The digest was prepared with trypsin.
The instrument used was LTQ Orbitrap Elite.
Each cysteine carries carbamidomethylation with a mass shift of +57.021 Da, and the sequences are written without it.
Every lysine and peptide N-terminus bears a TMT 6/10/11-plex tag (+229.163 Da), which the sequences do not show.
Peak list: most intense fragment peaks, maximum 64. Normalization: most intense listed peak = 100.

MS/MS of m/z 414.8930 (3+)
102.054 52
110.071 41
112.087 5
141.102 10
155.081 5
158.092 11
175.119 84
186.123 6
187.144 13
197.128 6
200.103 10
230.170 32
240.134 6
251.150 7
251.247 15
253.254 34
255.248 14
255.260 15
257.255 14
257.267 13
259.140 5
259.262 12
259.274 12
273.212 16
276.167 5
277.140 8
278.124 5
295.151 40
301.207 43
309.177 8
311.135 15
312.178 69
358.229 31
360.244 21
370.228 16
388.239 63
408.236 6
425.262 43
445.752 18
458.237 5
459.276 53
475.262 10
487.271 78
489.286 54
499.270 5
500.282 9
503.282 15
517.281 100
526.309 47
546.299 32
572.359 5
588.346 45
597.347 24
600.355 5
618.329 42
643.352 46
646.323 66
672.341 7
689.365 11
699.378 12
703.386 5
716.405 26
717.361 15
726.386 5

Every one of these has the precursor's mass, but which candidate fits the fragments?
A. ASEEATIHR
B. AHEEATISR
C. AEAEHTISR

A, peptide ASEEATIHR. Ion matches (b and y): 11 for A, 2 for B and 2 for C.

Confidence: 0.99
Interpreted peaks: 102.054 imm. E | 110.071 imm. H | 112.087 imm. R-NH3 | 158.092 y(1)-NH3 | 175.119 y(1) | 230.170 whole tag | 251.150 int. IH | 273.212 a(1) | 295.151 y(2)-NH3 | 301.207 b(1) | 312.178 y(2) | 360.244 a(2) | 370.228 b(2)-H2O | 388.239 b(2) | 408.236 y(3)-NH3 | 425.262 y(3) | 489.286 a(3) | 499.270 b(3)-H2O | 517.281 b(3) | 526.309 y(4) | 597.347 y(5) | 618.329 a(4) | 646.323 b(4) | 689.365 a(5) | 717.361 b(5) | 726.386 y(6)